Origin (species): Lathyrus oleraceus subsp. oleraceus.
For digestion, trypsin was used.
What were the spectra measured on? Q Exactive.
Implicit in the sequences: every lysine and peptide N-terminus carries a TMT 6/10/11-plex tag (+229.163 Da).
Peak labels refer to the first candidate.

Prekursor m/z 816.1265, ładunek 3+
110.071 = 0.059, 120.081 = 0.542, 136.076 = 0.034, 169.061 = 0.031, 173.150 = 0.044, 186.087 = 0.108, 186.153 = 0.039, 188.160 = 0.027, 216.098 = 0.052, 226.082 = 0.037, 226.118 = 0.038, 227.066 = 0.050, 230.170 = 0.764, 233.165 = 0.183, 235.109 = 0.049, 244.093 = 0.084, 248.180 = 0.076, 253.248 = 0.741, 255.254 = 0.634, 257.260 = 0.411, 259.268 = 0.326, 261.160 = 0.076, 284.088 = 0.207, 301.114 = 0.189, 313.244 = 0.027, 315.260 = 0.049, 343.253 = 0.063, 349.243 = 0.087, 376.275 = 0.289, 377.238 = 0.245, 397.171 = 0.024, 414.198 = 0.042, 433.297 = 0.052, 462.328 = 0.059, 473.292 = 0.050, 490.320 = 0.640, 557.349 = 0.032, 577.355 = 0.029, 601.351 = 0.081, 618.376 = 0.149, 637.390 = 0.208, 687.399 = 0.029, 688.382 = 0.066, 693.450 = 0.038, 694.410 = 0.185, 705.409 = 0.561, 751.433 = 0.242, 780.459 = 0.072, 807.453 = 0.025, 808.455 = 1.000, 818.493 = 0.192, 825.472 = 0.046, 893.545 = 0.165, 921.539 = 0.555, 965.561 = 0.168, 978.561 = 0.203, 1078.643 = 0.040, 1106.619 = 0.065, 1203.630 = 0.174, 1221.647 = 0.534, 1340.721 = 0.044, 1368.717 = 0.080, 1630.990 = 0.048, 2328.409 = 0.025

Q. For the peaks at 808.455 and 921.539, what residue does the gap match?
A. The difference is 113.084, which corresponds to leucine or isoleucine (L/I), residue mass 113.084.

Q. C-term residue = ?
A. Lysine, K.

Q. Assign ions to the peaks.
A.
376.275 → y1+ +K
618.376 → y3+ +QN
705.409 → y4+ +S
818.493 → y5+ +I
965.561 → y6+ +F
1078.643 → y7+ +I
377.238 → b1+ +F
490.320 → b2+ +I
637.390 → b3+ +F
694.410 → b4+ +G
751.433 → b5+ +G
808.455 → b6+ +G
921.539 → b7+ +L
978.561 → b8+ +G
1106.619 → b9+ +Q
1221.647 → b10+ +D
1368.717 → b11+ +F
473.292 → y2-NH3+
601.351 → y3-NH3+
687.399 → y4-H2O+
688.382 → y4-NH3+
1203.630 → b10-H2O+
349.243 → a1+
462.328 → a2+
780.459 → a6+
893.545 → a7+
1340.721 → a11+
186.087 → internal GQ
216.098 → internal SQ
233.165 → internal IF-CO
244.093 → internal QD
261.160 → internal IF
301.114 → internal GQD
414.198 → internal LGQD
120.081 → F immonium
230.170 → tag ion

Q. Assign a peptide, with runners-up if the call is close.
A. FIFGGGLGQDFIFISQNK
Probability: 0.99

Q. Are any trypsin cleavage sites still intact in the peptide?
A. It has none.